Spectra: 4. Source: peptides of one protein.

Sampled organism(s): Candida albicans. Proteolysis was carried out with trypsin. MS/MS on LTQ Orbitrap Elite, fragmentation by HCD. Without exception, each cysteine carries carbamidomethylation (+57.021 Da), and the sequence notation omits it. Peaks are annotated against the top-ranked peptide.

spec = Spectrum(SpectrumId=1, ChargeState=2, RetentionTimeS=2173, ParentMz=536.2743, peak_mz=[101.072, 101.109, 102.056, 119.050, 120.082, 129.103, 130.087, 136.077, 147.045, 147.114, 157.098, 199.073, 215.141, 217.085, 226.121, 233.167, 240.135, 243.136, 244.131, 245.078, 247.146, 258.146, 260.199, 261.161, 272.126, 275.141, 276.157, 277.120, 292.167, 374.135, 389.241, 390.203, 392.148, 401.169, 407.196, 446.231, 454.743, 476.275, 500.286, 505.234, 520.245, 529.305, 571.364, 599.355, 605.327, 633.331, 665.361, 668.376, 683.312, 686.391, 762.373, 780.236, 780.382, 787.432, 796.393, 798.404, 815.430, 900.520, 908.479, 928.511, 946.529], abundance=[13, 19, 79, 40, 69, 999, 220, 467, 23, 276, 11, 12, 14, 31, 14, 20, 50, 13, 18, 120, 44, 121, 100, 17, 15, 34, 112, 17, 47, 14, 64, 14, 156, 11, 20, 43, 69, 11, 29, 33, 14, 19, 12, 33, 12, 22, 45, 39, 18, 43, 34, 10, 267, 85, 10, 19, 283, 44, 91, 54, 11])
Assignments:
147.114	y1 +K
276.157	y2 +E
389.241	y3 +I
665.361	y5 +EF
780.382	y6 +D
908.479	y7 +K
454.743	y7²⁺
292.167	b2 +YK
407.196	b3 +D
683.312	b5 +EF
796.393	b6 +I
129.103	y1-H2O
130.087	y1-NH3
258.146	y2-H2O
762.373	y6-H2O
446.231	y7-NH3²⁺
275.141	b2-NH3
215.141	int(IE-CO)
217.085	int(DE-CO)
233.167	int(FI-CO)
243.136	int(IE)
244.131	int(KD)
245.078	int(DE)
261.161	int(FI)
277.120	int(EF)
374.135	int(DEF-H2O)
390.203	int(EFI)
392.148	int(DEF)
505.234	int(DEFI)
520.245	int(KDEF)
101.109	Imm-K
102.056	Imm-E
120.082	Imm-F
136.077	Imm-Y
Likeliest peptide: YKDEFIEK, very strong

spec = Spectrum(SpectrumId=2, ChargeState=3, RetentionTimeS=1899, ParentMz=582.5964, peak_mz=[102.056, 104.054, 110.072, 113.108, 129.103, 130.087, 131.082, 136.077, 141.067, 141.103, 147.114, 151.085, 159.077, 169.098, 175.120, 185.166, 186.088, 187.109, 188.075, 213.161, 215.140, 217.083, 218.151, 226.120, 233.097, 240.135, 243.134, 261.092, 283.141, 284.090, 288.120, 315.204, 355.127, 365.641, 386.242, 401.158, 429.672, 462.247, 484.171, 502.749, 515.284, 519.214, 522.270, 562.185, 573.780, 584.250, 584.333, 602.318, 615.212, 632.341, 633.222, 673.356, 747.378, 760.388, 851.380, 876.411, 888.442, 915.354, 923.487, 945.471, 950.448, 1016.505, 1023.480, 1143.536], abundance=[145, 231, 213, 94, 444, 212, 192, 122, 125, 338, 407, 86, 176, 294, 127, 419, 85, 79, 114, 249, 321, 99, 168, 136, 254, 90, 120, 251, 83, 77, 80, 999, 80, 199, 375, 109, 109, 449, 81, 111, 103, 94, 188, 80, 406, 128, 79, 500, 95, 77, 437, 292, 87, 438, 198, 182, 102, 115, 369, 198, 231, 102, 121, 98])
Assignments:
147.114	y1 +K
218.151	y2 +A
315.204	y3 +P
386.242	y4 +A
515.284	y5 +E
602.318	y6 +S
673.356	y7 +A
760.388	y8 +S
888.442	y10 +GA
945.471	y11 +G
1016.505	y12 +A
261.092	b2 +ME
562.185	b5 +EGD
633.222	b6 +A
915.354	b10
129.103	y1-H2O
130.087	y1-NH3
615.212	b6-H2O
233.097	a2
131.082	int(AS-CO)
141.067	int(AS-H2O)
141.103	int(AP-CO)
159.077	int(AS)
169.098	int(AP)
186.088	int(AGG)
217.083	int(SE)
226.120	int(PAG)
240.135	int(APA)
283.141	int(PAGG)
288.120	int(ASE)
102.056	Imm-E
104.054	Imm-M
Likeliest peptide: MEEGDAPAGGASASEAPAK, very strong

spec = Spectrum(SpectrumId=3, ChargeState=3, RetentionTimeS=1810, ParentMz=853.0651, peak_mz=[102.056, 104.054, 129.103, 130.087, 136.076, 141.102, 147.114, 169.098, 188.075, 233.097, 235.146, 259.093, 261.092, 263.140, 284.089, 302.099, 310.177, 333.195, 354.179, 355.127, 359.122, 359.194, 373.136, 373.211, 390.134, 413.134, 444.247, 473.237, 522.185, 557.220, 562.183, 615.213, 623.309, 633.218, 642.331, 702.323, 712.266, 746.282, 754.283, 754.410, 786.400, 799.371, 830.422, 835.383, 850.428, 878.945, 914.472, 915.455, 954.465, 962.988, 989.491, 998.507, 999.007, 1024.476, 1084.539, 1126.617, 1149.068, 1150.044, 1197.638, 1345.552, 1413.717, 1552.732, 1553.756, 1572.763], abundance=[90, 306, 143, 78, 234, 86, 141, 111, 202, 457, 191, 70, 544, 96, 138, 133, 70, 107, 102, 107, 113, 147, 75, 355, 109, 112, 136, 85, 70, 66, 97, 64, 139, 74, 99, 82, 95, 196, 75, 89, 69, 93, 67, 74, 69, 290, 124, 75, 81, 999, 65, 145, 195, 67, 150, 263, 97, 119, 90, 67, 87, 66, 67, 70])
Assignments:
147.114	y1 +K
373.211	y3 +PE
444.247	y4 +A
702.323	y6 +EE
830.422	y7 +K
1126.617	y10 +PAK
1197.638	y11 +A
1413.717	y13 +SE
786.400	y15²⁺ +SA
850.428	y17²⁺ +GA
878.945	y18²⁺ +G
914.472	y19²⁺ +A
962.988	y20²⁺ +P
998.507	y21²⁺ +A
1084.539	y23²⁺ +GD
1149.068	y24²⁺ +E
261.092	b2 +ME
390.134	b3 +E
562.183	b5 +GD
633.218	b6 +A
129.103	y1-H2O
130.087	y1-NH3
1553.756	y15-H2O
954.465	y20-NH3²⁺
989.491	y21-H2O²⁺
615.213	b6-H2O
712.266	b7-H2O
233.097	a2
141.102	int(AP-CO)
169.098	int(AP)
259.093	int(EE)
284.089	int(EGD-H2O)
302.099	int(EGD)
354.179	int(PAGGA)
373.136	int(EGDA)
102.056	Imm-E
104.054	Imm-M
999.007	y21²⁺ 13C
Likeliest peptide: MEEGDAPAGGASASEAPAKKEEAPEK, very strong

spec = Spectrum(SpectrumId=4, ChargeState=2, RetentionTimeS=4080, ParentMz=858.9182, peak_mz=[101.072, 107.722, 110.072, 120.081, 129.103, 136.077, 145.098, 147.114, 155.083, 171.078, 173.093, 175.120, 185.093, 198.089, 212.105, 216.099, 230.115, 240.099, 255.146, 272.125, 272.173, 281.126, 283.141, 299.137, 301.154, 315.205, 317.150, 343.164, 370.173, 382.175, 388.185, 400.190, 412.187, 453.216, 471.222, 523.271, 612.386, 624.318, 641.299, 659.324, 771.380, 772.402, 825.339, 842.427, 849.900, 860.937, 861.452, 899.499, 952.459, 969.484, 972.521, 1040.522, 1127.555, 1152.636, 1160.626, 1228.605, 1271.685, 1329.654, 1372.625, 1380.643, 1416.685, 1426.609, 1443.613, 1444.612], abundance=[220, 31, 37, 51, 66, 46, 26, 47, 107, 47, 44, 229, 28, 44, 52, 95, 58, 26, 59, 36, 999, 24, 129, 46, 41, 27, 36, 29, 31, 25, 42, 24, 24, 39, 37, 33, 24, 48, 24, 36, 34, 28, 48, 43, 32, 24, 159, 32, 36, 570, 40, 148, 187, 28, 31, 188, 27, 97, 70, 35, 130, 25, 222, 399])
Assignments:
175.120	y1 +R
523.271	y4 +NFS
624.318	y5 +T
771.380	y6 +F
969.484	y8 +PT
1040.522	y9 +A
1127.555	y10 +S
1228.605	y11 +T
1329.654	y12 +T
1416.685	y13 +S
173.093	b2 +AT
301.154	b3 +Q
388.185	b4 +S
952.459	y8-NH3
155.083	b2-H2O
283.141	b3-H2O
370.173	b4-H2O
471.222	b5-H2O
145.098	a2
299.137	int(TQS-H2O)
317.150	int(TQS)
101.072	Imm-Q
120.081	Imm-F
Likeliest peptide: ATQSTTSAPTFTNFSR, very strong

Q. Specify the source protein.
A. dihydrolipoyllysine-residue succinyltransferase (KGD2, A0A1D8PTH3).

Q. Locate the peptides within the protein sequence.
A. MEEGDAPAGGASASEAPAK (132-150), MEEGDAPAGGASASEAPAKKEEAPEK (132-157), ATQSTTSAPTFTNFSR (194-209), YKDEFIEK (255-262).

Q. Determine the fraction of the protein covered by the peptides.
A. 50 of 441 amino acid residues (11%).